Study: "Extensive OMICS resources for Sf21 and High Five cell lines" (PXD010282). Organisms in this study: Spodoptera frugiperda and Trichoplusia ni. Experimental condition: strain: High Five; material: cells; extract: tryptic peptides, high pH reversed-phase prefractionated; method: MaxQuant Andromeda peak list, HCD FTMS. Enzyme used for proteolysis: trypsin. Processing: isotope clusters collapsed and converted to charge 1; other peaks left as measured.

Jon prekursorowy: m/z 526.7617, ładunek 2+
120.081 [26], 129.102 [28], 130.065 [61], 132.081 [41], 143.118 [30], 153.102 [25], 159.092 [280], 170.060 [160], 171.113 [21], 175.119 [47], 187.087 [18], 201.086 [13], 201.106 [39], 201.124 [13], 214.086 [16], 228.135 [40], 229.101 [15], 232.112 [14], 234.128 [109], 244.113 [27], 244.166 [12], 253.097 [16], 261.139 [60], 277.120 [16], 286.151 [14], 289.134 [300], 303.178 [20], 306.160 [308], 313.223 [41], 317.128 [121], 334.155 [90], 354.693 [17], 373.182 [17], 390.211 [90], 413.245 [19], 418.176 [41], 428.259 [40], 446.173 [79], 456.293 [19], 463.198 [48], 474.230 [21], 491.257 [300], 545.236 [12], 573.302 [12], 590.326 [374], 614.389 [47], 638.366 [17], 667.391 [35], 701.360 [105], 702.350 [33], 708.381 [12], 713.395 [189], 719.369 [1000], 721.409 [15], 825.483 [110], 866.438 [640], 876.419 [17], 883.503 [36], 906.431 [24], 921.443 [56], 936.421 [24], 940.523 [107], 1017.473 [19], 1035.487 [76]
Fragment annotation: 175.119 y1, 303.178 y2, 390.211 y3, 491.257 y4, 590.326 y5, 719.369 y6, 866.438 y7, 334.155 b2, 463.198 b3, 286.151 y2-NH3, 373.182 y3-NH3, 474.230 y4-NH3, 573.302 y5-NH3, 701.360 y6-H2O, 306.160 a2, 201.124 internal VT, 277.120 internal FE, 120.081 imm(F), 159.092 imm(W)
Putative peptide: WFEVTSQR - 99%
Chemical formula: C48H69N13O14
Calculated monoisotopic mass: 1051.5087 Da
Precursor error: +0.1 ppm
Bond coverage: 7 of 7
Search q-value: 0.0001
Precursor neutral mass: 1051.509 Da
Order not fixed by the main ion series: none